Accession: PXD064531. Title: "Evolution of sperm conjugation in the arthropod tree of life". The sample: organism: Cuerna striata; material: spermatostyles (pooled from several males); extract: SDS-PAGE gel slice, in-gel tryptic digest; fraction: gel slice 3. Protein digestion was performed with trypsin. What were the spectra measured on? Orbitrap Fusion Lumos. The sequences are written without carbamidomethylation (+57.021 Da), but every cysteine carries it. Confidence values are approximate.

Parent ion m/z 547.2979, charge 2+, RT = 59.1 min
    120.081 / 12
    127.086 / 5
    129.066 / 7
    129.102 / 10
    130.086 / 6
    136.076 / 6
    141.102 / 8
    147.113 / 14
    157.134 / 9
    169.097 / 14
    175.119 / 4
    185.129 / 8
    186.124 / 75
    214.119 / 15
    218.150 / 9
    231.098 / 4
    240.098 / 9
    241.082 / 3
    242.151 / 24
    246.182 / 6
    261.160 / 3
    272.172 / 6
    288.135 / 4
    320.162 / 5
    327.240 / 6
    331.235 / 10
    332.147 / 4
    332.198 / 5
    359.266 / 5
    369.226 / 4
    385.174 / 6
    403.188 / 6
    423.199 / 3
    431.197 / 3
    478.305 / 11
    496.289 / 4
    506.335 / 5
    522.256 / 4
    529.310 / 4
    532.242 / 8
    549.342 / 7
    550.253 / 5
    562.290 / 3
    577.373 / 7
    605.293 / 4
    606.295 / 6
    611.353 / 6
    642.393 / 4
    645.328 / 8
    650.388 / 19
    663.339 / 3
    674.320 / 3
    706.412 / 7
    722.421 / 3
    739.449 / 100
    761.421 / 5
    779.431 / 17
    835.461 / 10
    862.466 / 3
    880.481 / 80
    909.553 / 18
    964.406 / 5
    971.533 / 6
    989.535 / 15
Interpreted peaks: [(120.081, "F immonium"), (129.102, "y1-H2O"), (130.086, "y1-NH3"), (147.113, "y1"), (157.134, "int. LA-CO"), (185.129, "int. LA"), (186.124, "a2"), (214.119, "b2"), (218.150, "y2"), (231.098, "int. TE"), (261.160, "int. FL"), (320.162, "int. TAF"), (331.235, "y3"), (332.147, "int. TET"), (332.198, "int. AFL"), (478.305, "y4"), (549.342, "y5"), (650.388, "y6"), (761.421, "y7-H2O"), (779.431, "y7"), (862.466, "y8-H2O"), (880.481, "y8")]
Proposed peptide: NVTETAFLAK (prob. 99%)
Chemical formula: C49H80N12O16
Theoretical neutral mass: 1092.5815 Da
Error: -0.3 ppm
Explained intensity: 47%
Bond coverage: 8 of 9
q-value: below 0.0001
Observed mass: 1092.581 Da
Residues whose order the peaks leave open: N1-V2
Probable co-eluting peptide: EQEEAFLVK/2 at m/z 546.78, with y2 246.182, y3 359.266, y4 506.335, y5 577.373, y6 706.412, y7 835.461